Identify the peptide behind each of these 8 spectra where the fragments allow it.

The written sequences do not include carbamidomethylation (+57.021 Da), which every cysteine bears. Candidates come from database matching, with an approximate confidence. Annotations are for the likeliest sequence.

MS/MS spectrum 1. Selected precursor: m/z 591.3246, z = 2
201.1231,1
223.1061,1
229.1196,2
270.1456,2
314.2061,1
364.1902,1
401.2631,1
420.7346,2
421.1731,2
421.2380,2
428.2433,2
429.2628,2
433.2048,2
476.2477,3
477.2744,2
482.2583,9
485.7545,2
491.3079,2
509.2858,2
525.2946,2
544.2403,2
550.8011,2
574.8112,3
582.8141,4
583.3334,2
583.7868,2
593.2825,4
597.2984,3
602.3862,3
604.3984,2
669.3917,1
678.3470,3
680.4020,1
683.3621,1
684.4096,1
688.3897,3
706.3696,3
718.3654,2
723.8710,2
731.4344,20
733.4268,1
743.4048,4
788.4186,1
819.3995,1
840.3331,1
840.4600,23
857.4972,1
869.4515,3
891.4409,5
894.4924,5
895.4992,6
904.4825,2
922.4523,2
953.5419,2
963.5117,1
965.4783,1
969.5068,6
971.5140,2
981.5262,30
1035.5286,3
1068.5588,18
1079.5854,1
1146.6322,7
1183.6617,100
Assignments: 602.3862 y4; 731.4344 y5; 894.4924 y6; 981.5262 y7; 1068.5588 y8; 201.1231 b2; 922.4523 b7; 1035.5286 b8; 963.5117 y7-H2O; 482.2583 y7-H2O²⁺; 270.1456 b3-H2O; 433.2048 b4-H2O; 582.8141 parent-NH3²⁺; 421.1731 internal YEQ
Sequence: LSSYEQK(hib)IK (fairly high, 85%)
Modified residues: hydroxyisobutyrylation on K7 | Monoisotopic mass: 1180.6340 Da | Intensity explained: 30% | Observed mass: 1180.635 Da

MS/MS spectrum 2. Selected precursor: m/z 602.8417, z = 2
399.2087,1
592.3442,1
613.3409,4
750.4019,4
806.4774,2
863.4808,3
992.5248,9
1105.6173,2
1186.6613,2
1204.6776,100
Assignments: 399.2087 y3; 613.3409 y4; 750.4019 y5; 863.4808 y6; 992.5248 y7; 1105.6173 y8; 592.3442 b5; 806.4774 b6; 1204.6776 parent
Sequence: VIELHK(hib)SHR (fairly high, 90%)
Modified residues: hydroxyisobutyrylation on K6 | Monoisotopic mass: 1203.6724 Da | Intensity explained: 98% | Observed mass: 1203.669 Da

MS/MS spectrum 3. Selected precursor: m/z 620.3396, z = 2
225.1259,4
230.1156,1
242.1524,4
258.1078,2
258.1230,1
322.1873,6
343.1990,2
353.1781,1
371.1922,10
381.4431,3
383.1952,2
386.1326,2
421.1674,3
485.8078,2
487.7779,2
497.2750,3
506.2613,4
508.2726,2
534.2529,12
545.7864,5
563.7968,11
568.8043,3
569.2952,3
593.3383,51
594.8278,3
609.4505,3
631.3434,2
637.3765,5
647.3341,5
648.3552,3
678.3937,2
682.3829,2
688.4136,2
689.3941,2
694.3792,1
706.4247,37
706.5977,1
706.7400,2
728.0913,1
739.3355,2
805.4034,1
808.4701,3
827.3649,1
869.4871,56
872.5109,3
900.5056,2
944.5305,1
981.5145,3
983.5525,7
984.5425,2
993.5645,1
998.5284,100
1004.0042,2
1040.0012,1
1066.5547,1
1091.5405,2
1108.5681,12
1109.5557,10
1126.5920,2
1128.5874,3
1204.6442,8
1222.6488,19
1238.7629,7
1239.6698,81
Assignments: 322.1873 y2; 593.3383 y4; 706.4247 y5; 869.4871 y6; 998.5284 y7; 1126.5920 y8; 563.7968 y8²⁺; 242.1524 b2; 371.1922 b3; 534.2529 b4; 647.3341 b5; 689.3941 y5-NH3; 1108.5681 y8-H2O; 1109.5557 y8-NH3; 225.1259 b2-NH3; 353.1781 b3-H2O; 343.1990 a3; 506.2613 a4; 1239.6698 parent; 230.1156 internal QE-CO; 258.1078 internal QE
Sequence: LQEYLGK(hib)FR (fairly high, 90%)
Modified residues: hydroxyisobutyrylation on K7 | Monoisotopic mass: 1238.6659 Da | Intensity explained: 76% | Observed mass: 1238.665 Da

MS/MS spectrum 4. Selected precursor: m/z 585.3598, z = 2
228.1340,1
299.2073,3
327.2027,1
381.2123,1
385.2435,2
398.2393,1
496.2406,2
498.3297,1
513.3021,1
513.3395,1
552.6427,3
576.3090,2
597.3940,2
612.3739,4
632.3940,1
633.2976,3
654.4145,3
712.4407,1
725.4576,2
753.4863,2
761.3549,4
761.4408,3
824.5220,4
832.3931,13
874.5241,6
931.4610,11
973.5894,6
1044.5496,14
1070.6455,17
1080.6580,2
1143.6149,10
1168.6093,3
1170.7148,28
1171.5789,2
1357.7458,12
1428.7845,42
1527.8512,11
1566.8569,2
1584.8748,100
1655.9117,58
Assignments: 632.3940 y5; 761.4408 y6; 874.5241 y7; 973.5894 y8; 1070.6455 y9; 385.2435 y3-H2O
Sequence: VPVLEKTGIK(hib) (very low, 30%); alternatively VPVLEK(hib)TGIK (very low, 10%)
The fragments leave the site open.
Observed mass: 1168.705 Da

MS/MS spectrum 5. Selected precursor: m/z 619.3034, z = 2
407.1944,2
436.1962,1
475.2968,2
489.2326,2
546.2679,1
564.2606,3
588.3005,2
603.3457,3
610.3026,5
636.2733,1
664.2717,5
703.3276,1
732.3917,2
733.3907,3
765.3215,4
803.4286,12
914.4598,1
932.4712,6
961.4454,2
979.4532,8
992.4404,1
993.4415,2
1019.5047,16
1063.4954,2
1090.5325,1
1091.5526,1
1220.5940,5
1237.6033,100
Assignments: 603.3457 y4; 732.3917 y5; 803.4286 y6; 932.4712 y7; 1019.5047 y8; 1090.5325 y9; 1063.4954 b9; 914.4598 y7-H2O; 610.3026 parent-H2O²⁺; 1237.6033 parent
Sequence: FASEAEDK(hib)VR (fairly high, 85%)
Modified residues: hydroxyisobutyrylation on K8 | Monoisotopic mass: 1236.5986 Da | Intensity explained: 76% | Observed mass: 1236.592 Da

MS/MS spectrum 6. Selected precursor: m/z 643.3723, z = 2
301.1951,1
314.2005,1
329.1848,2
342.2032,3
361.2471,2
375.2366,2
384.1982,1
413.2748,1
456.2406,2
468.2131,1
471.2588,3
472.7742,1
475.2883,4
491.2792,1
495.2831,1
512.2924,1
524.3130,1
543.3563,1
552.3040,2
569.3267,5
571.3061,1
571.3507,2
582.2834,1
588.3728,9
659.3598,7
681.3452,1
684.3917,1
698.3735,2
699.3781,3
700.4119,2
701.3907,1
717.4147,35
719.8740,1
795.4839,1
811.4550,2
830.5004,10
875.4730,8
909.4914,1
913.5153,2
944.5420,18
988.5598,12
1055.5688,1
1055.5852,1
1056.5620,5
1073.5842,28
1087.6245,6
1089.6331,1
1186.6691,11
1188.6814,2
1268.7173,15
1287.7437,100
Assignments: 361.2471 y2; 475.2883 y3; 588.3728 y4; 717.4147 y5; 830.5004 y6; 944.5420 y7; 472.7742 y7²⁺; 1073.5842 y8; 1186.6691 y9; 342.2032 b3; 456.2406 b4; 569.3267 b5; 698.3735 b6; 811.4550 b7; 571.3507 y4-NH3; 1055.5688 y8-H2O; 1056.5620 y8-NH3; 552.3040 b5-NH3; 681.3452 b6-NH3; 329.1848 internal NK(hib); 571.3061 internal ELNK(hib)
Sequence: VLENIELNK(hib)K (fairly high, 85%)
Modified residues: hydroxyisobutyrylation on K9 | Monoisotopic mass: 1284.7289 Da | Intensity explained: 44% | Observed mass: 1284.730 Da

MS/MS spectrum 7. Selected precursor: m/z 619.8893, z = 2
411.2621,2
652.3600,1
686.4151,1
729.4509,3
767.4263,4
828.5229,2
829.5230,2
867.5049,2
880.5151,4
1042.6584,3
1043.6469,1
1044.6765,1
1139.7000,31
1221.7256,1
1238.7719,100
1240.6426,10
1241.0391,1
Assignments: 729.4509 y6; 828.5229 y7; 1042.6584 y8; 1139.7000 y9; 411.2621 b3; 767.4263 b6; 1238.7719 parent
Sequence: VPK(hib)VQEVLLK (fairly high, 90%)
Modified residues: hydroxyisobutyrylation on K3 | Monoisotopic mass: 1237.7646 Da | Intensity explained: 85% | Observed mass: 1237.764 Da

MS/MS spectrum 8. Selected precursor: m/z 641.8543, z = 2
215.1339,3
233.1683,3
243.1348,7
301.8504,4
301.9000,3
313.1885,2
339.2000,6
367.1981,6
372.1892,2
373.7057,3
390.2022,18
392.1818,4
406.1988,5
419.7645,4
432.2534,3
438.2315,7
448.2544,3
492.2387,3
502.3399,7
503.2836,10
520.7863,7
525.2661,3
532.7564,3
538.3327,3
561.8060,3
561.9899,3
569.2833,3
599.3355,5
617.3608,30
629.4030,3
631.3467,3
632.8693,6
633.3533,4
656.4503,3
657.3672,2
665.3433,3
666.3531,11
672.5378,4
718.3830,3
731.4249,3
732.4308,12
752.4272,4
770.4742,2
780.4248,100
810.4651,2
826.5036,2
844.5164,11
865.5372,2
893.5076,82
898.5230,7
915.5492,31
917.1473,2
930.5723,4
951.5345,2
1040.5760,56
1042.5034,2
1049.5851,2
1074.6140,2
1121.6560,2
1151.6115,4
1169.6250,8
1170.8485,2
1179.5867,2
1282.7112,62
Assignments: 502.3399 y3; 617.3608 y4; 780.4248 y5; 893.5076 y6; 1040.5760 y7; 520.7863 y7²⁺; 1169.6250 y8; 243.1348 b2; 390.2022 b3; 503.2836 b4; 666.3531 b5; 1151.6115 y8-H2O; 372.1892 b3-H2O; 633.3533 parent-NH3²⁺; 1282.7112 parent; 392.1818 internal LYD
Sequence: LEFLYDK(hib)LR (fairly high, 90%)
Modified residues: hydroxyisobutyrylation on K7 | Monoisotopic mass: 1281.6969 Da | Intensity explained: 67% | Observed mass: 1281.694 Da

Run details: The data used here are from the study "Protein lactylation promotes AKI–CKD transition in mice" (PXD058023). Biological source: Mus musculus. The sample was digested using trypsin. Tandem mass spectra were obtained on timsTOF Pro. Where isotope peaks gave a fragment's charge, it was converted to its singly charged m/z.